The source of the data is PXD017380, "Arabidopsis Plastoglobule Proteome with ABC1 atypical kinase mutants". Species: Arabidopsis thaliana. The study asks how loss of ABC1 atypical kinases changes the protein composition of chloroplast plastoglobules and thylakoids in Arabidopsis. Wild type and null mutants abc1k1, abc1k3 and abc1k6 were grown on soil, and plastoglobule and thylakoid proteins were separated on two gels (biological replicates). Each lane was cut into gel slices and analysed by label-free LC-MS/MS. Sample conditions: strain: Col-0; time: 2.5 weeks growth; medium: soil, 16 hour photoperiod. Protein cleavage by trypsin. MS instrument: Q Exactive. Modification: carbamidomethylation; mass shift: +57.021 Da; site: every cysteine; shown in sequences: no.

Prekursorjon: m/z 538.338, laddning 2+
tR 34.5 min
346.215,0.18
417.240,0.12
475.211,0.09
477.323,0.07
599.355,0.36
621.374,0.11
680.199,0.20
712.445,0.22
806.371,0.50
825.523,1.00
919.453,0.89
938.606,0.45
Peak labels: 477.323: b4, 599.355: y5, 712.445: y6, 825.523: y7, 938.606: y8
Call: HLLLLTHTK
Probability: 80%
Other candidates: HLLLPVIDR, 10%
More than one sequence is compatible with the scan.
Observed mass: 1074.661 Da